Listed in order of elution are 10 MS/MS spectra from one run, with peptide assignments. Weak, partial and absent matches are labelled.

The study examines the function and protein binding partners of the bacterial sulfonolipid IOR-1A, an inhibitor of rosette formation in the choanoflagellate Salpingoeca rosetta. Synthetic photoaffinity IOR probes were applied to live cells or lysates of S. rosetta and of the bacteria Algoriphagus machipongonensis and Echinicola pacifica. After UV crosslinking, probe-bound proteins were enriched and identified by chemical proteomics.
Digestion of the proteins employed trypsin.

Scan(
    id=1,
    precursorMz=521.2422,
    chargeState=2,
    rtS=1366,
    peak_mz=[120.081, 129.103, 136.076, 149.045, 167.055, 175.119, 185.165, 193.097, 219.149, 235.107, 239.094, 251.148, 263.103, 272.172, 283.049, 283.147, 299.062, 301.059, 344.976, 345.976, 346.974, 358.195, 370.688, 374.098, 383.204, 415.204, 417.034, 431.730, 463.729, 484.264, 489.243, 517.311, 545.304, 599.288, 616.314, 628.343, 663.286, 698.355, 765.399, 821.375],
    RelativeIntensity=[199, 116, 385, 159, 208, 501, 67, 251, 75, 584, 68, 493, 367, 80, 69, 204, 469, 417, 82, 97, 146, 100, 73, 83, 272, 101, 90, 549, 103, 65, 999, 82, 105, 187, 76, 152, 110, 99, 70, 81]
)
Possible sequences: no peptide assigned

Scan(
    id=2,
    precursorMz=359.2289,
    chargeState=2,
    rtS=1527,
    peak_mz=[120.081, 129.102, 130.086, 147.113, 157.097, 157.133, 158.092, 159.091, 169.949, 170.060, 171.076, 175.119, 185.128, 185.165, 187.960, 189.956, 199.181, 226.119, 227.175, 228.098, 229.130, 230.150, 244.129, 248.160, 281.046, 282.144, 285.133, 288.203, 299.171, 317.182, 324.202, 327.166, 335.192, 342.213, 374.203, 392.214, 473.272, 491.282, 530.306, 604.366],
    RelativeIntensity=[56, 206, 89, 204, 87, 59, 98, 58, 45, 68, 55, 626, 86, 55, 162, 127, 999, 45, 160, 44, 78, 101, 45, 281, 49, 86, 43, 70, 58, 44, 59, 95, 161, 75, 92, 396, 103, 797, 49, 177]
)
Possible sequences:
#1 LIVGSTK	0.95
Fragment assignments: [(129.102, "y1-H2O"), (130.086, "y1-NH3"), (147.113, "y1"), (157.097, "int(VG)"), (199.181, "a2"), (226.119, "int(VGS-H2O)"), (227.175, "b2"), (230.150, "y2-H2O"), (244.129, "int(VGS)"), (248.160, "y2"), (317.182, "y3-H2O"), (335.192, "y3"), (374.203, "y4-H2O"), (392.214, "y4"), (473.272, "y5-H2O"), (491.282, "y5"), (604.366, "y6")]

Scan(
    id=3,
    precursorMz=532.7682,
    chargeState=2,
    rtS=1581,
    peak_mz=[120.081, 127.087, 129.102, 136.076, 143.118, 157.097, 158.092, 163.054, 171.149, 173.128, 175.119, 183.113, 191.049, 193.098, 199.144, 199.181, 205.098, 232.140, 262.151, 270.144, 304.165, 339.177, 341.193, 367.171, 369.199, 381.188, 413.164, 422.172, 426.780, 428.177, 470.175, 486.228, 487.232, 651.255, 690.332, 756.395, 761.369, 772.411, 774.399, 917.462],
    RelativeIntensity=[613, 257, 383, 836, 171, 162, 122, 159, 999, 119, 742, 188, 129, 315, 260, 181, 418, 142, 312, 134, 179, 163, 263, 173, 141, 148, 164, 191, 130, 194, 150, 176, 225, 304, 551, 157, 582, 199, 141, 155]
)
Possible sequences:
#1 FGVAGTYHGR	0.95
Fragment assignments: [(120.081, "immonium F"), (129.102, "int(GV-CO)"), (136.076, "immonium Y"), (157.097, "int(GV)"), (158.092, "y1-NH3"), (175.119, "y1"), (205.098, "b2"), (232.140, "y2"), (304.165, "b3"), (369.199, "y3"), (381.188, "y7++"), (690.332, "y6"), (761.369, "y7"), (917.462, "y9")]

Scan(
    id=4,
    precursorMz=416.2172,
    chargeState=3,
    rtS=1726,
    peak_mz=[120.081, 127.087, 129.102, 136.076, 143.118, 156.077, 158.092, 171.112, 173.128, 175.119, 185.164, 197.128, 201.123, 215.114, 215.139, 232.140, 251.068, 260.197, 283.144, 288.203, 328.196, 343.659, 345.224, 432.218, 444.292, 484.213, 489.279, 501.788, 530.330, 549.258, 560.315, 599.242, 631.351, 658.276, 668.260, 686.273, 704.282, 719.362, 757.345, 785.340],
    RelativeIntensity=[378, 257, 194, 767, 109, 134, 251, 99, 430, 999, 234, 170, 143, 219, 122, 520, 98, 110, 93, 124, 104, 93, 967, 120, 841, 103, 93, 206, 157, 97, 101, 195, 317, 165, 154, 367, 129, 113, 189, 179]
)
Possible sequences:
#1 EDTRDSVVIGR	0.99
Fragment assignments: [(143.118, "int(IG-CO)"), (158.092, "y1-NH3"), (171.112, "int(IG)"), (175.119, "y1"), (215.114, "y2-NH3"), (232.140, "y2"), (328.196, "y3-NH3"), (345.224, "y3"), (444.292, "y4"), (484.213, "b4-H2O"), (501.788, "y9++"), (599.242, "b5-H2O"), (686.273, "b6-H2O"), (704.282, "b6"), (785.340, "b7-H2O")]

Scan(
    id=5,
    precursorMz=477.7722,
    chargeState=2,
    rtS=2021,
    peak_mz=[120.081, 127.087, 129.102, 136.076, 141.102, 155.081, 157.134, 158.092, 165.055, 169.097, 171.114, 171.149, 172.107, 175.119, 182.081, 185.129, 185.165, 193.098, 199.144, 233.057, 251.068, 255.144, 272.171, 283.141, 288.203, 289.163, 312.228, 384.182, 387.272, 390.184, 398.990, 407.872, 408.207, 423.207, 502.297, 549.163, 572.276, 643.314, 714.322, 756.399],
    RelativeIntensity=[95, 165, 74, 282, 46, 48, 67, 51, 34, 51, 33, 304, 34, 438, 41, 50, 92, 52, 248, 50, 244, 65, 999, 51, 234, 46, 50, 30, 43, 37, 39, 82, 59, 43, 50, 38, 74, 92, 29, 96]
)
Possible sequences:
#1 VVLAGAGDPR	0.75
#2 other	0.25
Fragment assignments: [(157.134, "int(LA-CO)"), (158.092, "y1-NH3"), (171.149, "a2"), (175.119, "y1"), (185.129, "int(LA)"), (199.144, "b2"), (255.144, "y2-NH3"), (272.171, "y2"), (312.228, "b3"), (572.276, "y6"), (643.314, "y7"), (756.399, "y8")]

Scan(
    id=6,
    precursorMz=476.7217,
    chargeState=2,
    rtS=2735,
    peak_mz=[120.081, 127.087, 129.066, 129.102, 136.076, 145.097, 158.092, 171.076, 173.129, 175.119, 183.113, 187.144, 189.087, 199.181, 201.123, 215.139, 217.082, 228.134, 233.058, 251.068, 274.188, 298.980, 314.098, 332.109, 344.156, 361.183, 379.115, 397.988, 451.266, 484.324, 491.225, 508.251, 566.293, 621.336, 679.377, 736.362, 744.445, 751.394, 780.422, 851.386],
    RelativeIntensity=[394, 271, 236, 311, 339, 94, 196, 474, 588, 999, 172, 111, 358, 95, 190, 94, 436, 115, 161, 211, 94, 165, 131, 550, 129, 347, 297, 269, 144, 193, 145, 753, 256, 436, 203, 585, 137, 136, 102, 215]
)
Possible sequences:
#1 TDDLFGER	0.95
Fragment assignments: [(120.081, "immonium F"), (158.092, "y1-NH3"), (175.119, "y1"), (189.087, "a2"), (217.082, "b2"), (314.098, "b3-H2O"), (332.109, "b3"), (344.156, "y3-NH3"), (361.183, "y3"), (491.225, "y4-NH3"), (508.251, "y4"), (621.336, "y5"), (736.362, "y6"), (851.386, "y7")]

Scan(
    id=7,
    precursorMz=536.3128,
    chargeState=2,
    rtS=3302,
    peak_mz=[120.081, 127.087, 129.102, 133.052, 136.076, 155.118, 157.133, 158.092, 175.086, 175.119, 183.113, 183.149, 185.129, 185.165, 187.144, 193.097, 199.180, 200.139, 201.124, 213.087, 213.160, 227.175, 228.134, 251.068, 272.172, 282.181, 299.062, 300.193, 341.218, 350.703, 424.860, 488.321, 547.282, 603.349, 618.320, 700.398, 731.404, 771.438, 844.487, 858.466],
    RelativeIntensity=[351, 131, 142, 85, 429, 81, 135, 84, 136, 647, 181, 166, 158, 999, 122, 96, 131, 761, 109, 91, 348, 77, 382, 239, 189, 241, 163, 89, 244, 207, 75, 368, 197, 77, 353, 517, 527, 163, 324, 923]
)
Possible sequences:
#1 NLILAGVSER	0.85
#2 other	0.15
Fragment assignments: [(158.092, "y1-NH3"), (175.119, "y1"), (200.139, "a2"), (228.134, "b2"), (341.218, "b3"), (547.282, "y5"), (618.320, "y6"), (731.404, "y7"), (844.487, "y8")]
Looks chimeric with: VLSAPDLTVR, charge 2, m/z 535.81; its peaks: b2 213.160, b3 300.193, y4 488.321, y5 603.349, y6 700.398, y7 771.438, y8 858.466

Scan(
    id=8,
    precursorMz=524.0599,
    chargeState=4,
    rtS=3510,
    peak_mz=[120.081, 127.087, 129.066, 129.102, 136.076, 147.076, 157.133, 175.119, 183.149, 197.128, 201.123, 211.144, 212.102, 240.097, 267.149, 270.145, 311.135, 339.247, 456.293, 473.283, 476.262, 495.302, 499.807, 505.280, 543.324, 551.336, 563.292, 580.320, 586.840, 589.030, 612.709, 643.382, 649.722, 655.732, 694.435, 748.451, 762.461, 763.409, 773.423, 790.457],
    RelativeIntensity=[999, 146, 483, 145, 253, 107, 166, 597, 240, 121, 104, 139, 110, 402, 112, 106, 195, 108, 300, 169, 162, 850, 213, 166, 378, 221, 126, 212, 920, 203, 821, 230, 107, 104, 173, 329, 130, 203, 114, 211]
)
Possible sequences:
#1 EQALRPLLSSSSIVRPALR	0.99
Fragment assignments: [(175.119, "y1"), (183.149, "int(PL-CO)"), (201.123, "int(LS)"), (211.144, "int(PL)"), (240.097, "b2-H2O"), (311.135, "b3-H2O"), (456.293, "y4"), (499.807, "y9++"), (543.324, "y10++"), (551.336, "y15+++"), (580.320, "b5-H2O"), (586.840, "y11++"), (589.030, "y16+++"), (612.709, "y17+++"), (643.382, "y12++"), (694.435, "y6-NH3"), (748.451, "y14++"), (790.457, "b7-H2O")]

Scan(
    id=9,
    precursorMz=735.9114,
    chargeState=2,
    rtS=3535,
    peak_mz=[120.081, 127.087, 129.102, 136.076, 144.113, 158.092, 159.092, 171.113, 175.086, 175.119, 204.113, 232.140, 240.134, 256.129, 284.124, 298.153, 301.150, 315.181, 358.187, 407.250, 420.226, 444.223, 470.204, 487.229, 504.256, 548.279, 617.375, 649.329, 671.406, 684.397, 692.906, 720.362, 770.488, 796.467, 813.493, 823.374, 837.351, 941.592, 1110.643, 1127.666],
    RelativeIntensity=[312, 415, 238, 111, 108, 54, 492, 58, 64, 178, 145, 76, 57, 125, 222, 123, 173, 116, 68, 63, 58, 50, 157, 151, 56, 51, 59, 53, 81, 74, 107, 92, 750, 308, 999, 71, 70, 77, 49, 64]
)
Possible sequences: unassigned

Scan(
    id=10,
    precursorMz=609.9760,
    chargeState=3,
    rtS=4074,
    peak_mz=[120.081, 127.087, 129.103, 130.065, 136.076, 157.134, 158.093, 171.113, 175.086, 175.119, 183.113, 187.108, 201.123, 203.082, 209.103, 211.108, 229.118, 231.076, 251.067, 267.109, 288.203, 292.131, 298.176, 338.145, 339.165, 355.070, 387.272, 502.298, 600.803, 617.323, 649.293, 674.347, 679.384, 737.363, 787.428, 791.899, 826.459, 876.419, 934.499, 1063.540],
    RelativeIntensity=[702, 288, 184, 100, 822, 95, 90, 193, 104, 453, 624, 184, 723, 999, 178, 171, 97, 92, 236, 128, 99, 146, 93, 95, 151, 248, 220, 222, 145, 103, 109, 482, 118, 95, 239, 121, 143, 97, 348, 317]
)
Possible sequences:
#1 EVQSLAHEFLGDDVIR	0.90
Fragment assignments: [(120.081, "immonium F"), (158.093, "y1-NH3"), (171.113, "int(LG)"), (175.119, "y1"), (201.123, "a2"), (209.103, "int(AH)"), (211.108, "b2-H2O"), (229.118, "b2"), (267.109, "int(HE)"), (288.203, "y2"), (338.145, "int(AHE)"), (339.165, "b3-H2O"), (387.272, "y3"), (502.298, "y4"), (600.803, "y10++"), (617.323, "y5"), (674.347, "y6"), (787.428, "y7"), (791.899, "y14-NH3++"), (876.419, "b8-H2O"), (934.499, "y8"), (1063.540, "y9")]